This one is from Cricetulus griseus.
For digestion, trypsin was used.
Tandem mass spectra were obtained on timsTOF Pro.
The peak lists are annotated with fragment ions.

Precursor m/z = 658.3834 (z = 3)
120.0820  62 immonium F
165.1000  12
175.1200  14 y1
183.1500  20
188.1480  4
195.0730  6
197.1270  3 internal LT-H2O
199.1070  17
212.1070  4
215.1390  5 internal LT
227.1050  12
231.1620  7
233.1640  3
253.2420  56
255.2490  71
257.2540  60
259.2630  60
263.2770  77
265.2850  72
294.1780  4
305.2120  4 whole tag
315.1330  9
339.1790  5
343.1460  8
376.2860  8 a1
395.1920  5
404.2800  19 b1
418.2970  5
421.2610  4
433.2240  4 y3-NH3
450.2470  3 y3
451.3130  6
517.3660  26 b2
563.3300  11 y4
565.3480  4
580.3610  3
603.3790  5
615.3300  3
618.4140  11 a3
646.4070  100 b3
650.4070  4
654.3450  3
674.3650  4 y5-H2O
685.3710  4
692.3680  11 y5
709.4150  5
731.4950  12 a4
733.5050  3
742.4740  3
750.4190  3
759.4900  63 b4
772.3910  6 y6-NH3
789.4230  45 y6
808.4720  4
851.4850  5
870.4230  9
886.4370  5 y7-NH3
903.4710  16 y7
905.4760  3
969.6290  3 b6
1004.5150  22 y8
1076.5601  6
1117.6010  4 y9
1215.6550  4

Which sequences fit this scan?
1) [+304.2071]-VIELPLTNPELFQR - 99%

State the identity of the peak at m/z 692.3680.
m/z 692.3680 is identified as y5, representing the last 5 residues (ELFQR), charge 1+.

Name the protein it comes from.
26S proteasome regulatory subunit 10B (Psmc6, A0A9J7J8R2), residues 162 to 175 (shared; other genes: 2).

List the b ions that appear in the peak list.
b1, b2, b3, b4 and b6.

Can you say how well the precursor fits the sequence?
Theoretical m/z = 658.3845, thus error = -1.7 ppm.